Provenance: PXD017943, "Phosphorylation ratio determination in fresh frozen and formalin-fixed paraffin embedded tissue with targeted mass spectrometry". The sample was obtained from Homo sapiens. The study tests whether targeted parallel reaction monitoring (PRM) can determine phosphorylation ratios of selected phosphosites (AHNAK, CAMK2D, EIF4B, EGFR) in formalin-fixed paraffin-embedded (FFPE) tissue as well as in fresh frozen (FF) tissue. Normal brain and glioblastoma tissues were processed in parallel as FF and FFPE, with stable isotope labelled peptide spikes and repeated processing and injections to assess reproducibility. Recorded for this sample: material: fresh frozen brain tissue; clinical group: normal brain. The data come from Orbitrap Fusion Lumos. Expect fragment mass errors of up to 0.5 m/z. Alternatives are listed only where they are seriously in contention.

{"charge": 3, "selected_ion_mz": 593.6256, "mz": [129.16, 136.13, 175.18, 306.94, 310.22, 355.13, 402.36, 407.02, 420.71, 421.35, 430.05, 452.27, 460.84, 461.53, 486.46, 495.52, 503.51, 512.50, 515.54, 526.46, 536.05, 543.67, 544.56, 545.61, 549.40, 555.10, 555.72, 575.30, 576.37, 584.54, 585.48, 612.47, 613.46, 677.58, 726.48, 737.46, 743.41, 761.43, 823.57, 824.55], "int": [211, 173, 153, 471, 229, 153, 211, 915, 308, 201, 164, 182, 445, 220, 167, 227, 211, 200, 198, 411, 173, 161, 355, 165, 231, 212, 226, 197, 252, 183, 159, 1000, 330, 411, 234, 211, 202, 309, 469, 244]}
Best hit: ATHPPSST(+79.97)PPNPLLNR (tentative, 45%); or ATHPPSS(+79.97)TPPNPLLNR (doubtful, 30%); or ATHPPS(+79.97)STPPNPLLNR (doubtful, 20%)
The site of the modification is ambiguous.
Protein: Voltage-dependent L-type calcium channel subunit beta-1 (CACNB1, Q02641) | Protein's organism: Homo sapiens | Observed mass: 1777.855 Da
Peak assignments (best match): y1 175.18; y3 402.36; y4 515.54; y5 612.47; y5++ 306.94; y6 726.48; y7 823.57; y8++ 460.84; b3 310.22; b11++ 584.54; b8-H3PO4 761.43; b8-H2O++ 421.35; b11-H2O++ 575.30; b9-H3PO4++ or b8++ 430.05; y5 M+1 613.46; y7 M+1 824.55